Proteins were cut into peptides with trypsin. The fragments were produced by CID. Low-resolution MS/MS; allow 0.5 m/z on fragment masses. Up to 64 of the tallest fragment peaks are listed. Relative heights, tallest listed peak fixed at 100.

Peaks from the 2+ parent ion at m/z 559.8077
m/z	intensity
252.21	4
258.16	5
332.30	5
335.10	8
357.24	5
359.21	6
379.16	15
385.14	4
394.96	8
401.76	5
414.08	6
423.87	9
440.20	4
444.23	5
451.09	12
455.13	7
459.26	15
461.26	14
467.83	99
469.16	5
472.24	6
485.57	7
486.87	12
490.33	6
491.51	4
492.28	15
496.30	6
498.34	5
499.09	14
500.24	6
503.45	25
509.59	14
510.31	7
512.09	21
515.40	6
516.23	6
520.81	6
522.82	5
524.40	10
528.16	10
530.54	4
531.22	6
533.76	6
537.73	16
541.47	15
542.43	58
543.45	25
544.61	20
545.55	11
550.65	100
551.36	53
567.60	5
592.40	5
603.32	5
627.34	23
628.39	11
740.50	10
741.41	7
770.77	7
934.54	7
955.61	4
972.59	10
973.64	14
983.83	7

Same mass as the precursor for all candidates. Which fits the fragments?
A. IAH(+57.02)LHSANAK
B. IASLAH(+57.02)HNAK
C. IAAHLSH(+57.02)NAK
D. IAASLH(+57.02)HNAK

Choose A, IAH(+57.02)LHSANAK. Number of matched b and y ions: 12 for A, 10 for B, 7 for C and 8 for D.

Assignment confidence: strong, 90%
Explained peaks: 332.30 = y3, 379.16 = b3, 467.83 = y8^2+, 472.24 = y5-H2O, 486.87 = b9^2+, 490.33 = y5, 492.28 = b4, 503.45 = y9^2+, 550.65 = parent-H2O^2+, 627.34 = y6, 628.39 = y6 isotope, 740.50 = y7, 934.54 = y8, 955.61 = b9-NH3, 972.59 = b9